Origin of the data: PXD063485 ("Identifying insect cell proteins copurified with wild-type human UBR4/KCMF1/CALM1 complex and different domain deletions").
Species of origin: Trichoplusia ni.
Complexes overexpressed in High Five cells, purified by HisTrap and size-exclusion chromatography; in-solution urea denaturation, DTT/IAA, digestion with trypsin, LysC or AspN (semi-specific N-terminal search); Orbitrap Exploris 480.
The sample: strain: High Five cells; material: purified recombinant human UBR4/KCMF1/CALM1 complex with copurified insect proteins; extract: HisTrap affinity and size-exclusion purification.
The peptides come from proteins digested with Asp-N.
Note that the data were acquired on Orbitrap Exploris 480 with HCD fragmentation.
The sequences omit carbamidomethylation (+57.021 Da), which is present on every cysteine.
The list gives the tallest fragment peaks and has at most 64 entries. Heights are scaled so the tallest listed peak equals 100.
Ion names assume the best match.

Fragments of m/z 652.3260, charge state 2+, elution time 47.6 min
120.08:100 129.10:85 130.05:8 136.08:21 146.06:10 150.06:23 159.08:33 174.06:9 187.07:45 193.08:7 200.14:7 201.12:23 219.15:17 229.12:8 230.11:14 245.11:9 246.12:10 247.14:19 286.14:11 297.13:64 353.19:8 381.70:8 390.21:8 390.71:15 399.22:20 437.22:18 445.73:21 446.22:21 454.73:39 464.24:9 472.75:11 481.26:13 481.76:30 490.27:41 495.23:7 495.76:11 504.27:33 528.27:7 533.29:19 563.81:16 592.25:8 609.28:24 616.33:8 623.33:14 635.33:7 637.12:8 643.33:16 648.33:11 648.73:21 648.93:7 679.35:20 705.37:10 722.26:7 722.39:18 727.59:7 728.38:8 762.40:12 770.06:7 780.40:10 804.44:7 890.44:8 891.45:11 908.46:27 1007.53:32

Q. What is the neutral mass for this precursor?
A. Using (m/z − 1.00728) × 2, the mass is 1302.637 Da.

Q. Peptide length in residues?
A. The peptide has 11 residues.

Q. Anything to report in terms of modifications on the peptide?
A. None to report.

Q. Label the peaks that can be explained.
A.
* 150.06 = y1 +M
* 297.13 = y2 +F
* 187.07 = b2 +DA
* 286.14 = b3 +V
* 679.35 = b6 +KHQ
* 780.40 = b7 +T
* 390.71 = b7++
* 908.46 = b8 +Q
* 454.73 = b8++
* 1007.53 = b9 +V
* 504.27 = b9++
* 533.29 = b5-H2O
* 762.40 = b7-H2O
* 381.70 = b7-H2O++
* 890.44 = b8-H2O
* 445.73 = b8-H2O++
* 446.22 = b8-NH3++
* 495.76 = b9-NH3++
* 159.08 = a2
* 219.15 = int. VF-CO
* 230.11 = int. QT
* 247.14 = int. VF
* 495.23 = int. HQTQ
* 120.08 = imm. F

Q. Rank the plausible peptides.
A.
  DAVKHQTQVFM | 99%

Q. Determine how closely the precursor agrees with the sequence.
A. Calc. m/z 652.3268, error -1.2 ppm.

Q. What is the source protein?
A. Eukaryotic translation initiation factor 3 subunit L (LOC113496841, A0A7E5VUJ5), residues 409 to 419.

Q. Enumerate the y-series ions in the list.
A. y1 and y2.

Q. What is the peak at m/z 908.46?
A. The peak at m/z 908.46 is assigned to b8, which represents the first 8 residues (DAVKHQTQ), charge 1+.